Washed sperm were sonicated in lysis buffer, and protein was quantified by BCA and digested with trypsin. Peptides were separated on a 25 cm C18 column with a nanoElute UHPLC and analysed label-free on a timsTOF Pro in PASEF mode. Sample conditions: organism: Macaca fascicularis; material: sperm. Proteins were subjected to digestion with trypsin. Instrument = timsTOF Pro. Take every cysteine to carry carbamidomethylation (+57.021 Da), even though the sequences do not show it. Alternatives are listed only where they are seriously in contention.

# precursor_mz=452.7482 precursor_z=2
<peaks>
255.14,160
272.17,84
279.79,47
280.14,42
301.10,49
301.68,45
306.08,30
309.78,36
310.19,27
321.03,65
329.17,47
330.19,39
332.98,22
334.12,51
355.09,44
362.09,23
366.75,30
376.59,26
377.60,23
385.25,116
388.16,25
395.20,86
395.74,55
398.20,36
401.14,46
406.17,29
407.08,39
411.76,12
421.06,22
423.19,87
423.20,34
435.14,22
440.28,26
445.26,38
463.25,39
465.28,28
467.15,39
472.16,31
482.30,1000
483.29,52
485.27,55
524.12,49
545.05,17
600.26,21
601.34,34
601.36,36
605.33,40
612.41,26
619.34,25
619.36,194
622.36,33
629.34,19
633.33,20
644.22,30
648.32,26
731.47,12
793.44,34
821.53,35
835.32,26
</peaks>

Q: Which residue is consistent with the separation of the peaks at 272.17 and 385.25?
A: The spacing comes out at 113.08. That corresponds to leucine or isoleucine (L/I), residue mass 113.08.

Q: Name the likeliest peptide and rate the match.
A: {"DGLHPLPR": "high"}

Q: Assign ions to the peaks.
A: 255.14 y2-NH3, 272.17 y2, 301.68 y5-NH3++, 310.19 y5++, 385.25 y3, 395.20 a4, 423.20 b4, 465.28 y4-NH3, 482.30 y4, 619.36 y5, 633.33 b6

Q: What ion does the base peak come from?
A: Peak m/z 482.30 -> y4: the last 4 residues (PLPR), charge 1+.